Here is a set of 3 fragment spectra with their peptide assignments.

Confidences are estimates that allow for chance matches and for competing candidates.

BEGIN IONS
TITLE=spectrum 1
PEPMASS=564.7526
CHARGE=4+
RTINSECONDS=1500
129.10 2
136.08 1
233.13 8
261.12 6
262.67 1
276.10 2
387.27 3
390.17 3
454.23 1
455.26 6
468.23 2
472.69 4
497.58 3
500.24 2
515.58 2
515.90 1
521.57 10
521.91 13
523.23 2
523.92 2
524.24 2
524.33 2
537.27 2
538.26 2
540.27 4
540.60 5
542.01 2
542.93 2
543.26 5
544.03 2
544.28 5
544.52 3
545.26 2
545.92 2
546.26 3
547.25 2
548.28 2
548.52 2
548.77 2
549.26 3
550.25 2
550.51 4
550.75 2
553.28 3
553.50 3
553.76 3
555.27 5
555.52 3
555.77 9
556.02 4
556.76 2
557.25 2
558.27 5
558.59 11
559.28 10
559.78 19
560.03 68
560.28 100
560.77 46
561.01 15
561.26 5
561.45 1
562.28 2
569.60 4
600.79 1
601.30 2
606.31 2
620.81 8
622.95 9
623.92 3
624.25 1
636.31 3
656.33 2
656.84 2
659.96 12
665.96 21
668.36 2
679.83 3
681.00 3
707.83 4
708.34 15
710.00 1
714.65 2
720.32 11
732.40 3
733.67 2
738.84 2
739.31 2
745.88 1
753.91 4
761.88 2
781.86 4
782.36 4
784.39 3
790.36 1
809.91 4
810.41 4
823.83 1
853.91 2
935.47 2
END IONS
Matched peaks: {"y3": 387.27, "y4": 524.33, "y4++": 262.67, "y13+++": 497.58, "y14+++": 540.60, "y15++": 853.91, "y15+++": 569.60, "y16+++": 622.95, "y17+++": 665.96, "y18+++": 720.32, "b2": 261.12, "b3": 390.17, "y12-H2O++": 656.84, "a2": 233.13, "imm(Y)": 136.08}
Rank 1: PYEC[+57.0215]SEC[+57.0215]GRAFSSNSHLVR (90%)
Mods: carbamidomethylation on C4 and carbamidomethylation on C7; Precursor mass error: -1.5 ppm; Share of listed intensity explained: 14%; Measured neutral mass: 2254.981 Da

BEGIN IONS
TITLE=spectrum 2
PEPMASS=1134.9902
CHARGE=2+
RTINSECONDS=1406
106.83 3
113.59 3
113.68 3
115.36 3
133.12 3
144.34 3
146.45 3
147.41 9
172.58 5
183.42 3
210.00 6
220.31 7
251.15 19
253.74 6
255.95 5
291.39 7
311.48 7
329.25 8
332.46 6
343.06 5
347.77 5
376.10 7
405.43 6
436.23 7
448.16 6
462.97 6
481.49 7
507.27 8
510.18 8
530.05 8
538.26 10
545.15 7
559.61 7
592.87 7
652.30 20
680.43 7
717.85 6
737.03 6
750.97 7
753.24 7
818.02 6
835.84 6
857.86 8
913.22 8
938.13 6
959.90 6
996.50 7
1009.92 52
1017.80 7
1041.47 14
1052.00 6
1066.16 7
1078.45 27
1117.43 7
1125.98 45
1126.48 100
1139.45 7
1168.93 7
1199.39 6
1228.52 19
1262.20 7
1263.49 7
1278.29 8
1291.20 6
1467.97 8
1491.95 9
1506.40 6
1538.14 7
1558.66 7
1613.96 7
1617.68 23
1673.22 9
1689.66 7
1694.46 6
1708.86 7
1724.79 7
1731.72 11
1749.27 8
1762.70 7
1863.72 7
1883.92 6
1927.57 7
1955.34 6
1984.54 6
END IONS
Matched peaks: {"y3": 436.23, "y4": 507.27, "y10": 1228.52, "y13": 1617.68, "y14": 1731.72, "y17++": 1009.92, "y18++": 1078.45, "b2": 251.15, "b5": 538.26, "b6": 652.30, "b9": 1041.47, "b15": 1762.70, "y14-NH3++": 857.86, "parent-H2O++": 1125.98, "parent-NH3++": 1126.48}
Rank 1: IHTGENPYEC[+57.0215]SEC[+57.0215]GKAFNR (90%)
Mods: carbamidomethylation on C10 and carbamidomethylation on C13; Precursor mass error: -1.3 ppm; Share of listed intensity explained: 46%; Measured neutral mass: 2267.966 Da

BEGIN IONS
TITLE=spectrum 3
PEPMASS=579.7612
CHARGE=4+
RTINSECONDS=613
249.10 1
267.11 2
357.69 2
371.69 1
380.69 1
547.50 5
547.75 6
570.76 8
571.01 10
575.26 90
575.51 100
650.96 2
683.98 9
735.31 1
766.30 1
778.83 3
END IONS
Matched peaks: {"y6": 766.30, "y12++": 735.31, "y13++": 778.83, "y16+++": 650.96, "y17+++": 683.98, "y18++++": 547.50, "b2": 267.11, "b6++": 380.69, "b2-H2O": 249.10, "b6-H2O++": 371.69, "parent-H2O++++": 575.26, "parent-NH3++++": 575.51, "y18++++ isotope": 547.75}
Rank 1: EHVRTHSGEKPYEC[+57.0215]NQC[+57.0215]GK (90%)
Mods: carbamidomethylation on C14 and carbamidomethylation on C17; Precursor mass error: -0.6 ppm; Share of listed intensity explained: 92%; Measured neutral mass: 2315.016 Da

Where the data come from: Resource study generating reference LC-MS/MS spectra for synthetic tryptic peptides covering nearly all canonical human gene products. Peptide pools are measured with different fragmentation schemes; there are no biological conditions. Conditions of this sample: run type: standard. The experiment used HCD for fragmentation. No biological sample was used; the peptides were synthesised.